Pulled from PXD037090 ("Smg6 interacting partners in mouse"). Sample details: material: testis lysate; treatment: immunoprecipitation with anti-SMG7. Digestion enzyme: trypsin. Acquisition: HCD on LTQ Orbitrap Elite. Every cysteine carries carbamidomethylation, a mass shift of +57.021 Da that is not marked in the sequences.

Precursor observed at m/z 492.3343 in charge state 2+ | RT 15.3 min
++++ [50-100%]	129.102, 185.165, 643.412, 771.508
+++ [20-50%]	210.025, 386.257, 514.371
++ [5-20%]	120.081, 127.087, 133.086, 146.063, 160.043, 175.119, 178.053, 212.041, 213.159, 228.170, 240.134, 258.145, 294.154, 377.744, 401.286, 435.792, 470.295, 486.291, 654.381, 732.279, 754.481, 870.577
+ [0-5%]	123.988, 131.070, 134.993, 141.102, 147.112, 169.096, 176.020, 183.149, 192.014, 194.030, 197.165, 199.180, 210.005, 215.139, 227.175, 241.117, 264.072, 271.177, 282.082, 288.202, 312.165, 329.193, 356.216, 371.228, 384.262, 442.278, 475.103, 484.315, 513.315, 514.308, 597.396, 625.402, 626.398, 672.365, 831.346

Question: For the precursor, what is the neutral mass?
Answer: Evaluating 2 × (m/z − 1.00728) gives 982.654 Da.

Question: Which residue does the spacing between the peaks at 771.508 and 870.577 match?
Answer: The two peaks differ by 99.069; this matches valine (V), residue mass 99.068.

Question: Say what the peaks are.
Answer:
y1 +R 175.119
y2 +I 288.202
y3 +L 401.286
y4 +I 514.371
y5 +E 643.412
y6 +K 771.508
y6^2 386.257
y7 +V 870.577
y7^2 435.792
b2 +IV 213.159
b4 +KE 470.295
y2-NH3 271.177
y3-NH3 384.262
y5-H2O 625.402
y6-NH3 754.481
y6-NH3^2 377.744
a2 185.165
internal IL-CO 199.180
internal IL 227.175
internal VK 228.170
internal KE-H2O 240.134
internal KE 258.145
internal EIL 356.216
internal KEI 371.228
internal KEIL 484.315

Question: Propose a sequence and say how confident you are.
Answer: IVKEILIR [secure]

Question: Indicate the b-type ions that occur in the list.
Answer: b2 and b4.